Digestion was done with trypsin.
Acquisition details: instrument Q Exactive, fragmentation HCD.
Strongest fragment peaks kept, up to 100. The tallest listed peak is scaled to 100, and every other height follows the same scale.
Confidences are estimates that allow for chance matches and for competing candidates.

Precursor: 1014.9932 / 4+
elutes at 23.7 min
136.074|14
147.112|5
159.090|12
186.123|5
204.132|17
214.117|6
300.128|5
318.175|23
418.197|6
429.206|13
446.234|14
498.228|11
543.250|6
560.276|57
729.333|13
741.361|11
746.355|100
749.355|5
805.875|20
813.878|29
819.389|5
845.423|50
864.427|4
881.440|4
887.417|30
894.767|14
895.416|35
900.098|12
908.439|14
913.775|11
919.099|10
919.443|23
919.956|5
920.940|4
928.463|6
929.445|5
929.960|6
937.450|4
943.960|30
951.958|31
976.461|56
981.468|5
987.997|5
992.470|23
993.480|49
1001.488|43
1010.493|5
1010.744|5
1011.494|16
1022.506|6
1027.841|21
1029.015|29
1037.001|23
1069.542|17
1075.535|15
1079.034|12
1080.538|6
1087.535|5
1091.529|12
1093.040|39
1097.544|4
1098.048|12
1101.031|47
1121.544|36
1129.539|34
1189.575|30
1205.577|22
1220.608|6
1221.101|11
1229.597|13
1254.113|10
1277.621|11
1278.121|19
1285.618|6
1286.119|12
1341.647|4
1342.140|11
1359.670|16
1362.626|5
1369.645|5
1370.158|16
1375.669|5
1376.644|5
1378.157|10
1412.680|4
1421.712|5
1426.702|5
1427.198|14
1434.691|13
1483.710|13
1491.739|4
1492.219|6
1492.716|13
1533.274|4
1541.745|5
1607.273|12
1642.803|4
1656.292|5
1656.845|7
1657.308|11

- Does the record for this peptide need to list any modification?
  Yep: oxidation on M28.

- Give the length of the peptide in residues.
  It contains 35 residues.

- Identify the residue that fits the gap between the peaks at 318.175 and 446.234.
  The gap is 128.059, which matches glutamine (Q), residue mass 128.059.

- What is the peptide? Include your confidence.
  YRRPMDVYETGIEYIVAQGPTNQGLNVM[+15.9949]VWNQNGK (90%); else YRRPM[+15.9949]DVYETGIEYIVAQGPTNQGLNVMVWNQNGK (5%)
Positional isomers that this scan does not fully resolve.

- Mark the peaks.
  147.112 = y1, 204.132 = y2, 318.175 = y3, 446.234 = y4, 560.276 = y5, 746.355 = y6, 845.423 = y7, 992.470 = y8, 1091.529 = y9, 1205.577 = y10, 1375.669 = y12, 908.439 = y16^2+, 819.389 = b6, 741.361 = b12^2+, 805.875 = b13^2+, 887.417 = b14^2+, 943.960 = b15^2+, 993.480 = b16^2+, 1029.015 = b17^2+, 1093.040 = b18^2+, 1121.544 = b19^2+, 1220.608 = b21^2+, 1277.621 = b22^2+, 1341.647 = b23^2+, 894.767 = b23^3+, 1370.158 = b24^2+, 913.775 = b24^3+, 1426.702 = b25^2+, 1483.710 = b26^2+, 1533.274 = b27^2+, 1022.506 = b27^3+, 1656.292 = b29^2+, 186.123 = y2-H2O, 429.206 = y4-NH3, 543.250 = y5-NH3, 729.333 = y6-NH3, 928.463 = y8-CH4SO, 1010.493 = prec-H2O^4+, 1010.744 = prec-NH3^4+, 214.117 = int NV, 300.128 = int NQG, 498.228 = int PTNQG, 136.074 = Imm-Y, 159.090 = Imm-W, 1221.101 = b21^2+ isotope, 1278.121 = b22^2+ isotope, 1342.140 = b23^2+ isotope, 1427.198 = b25^2+ isotope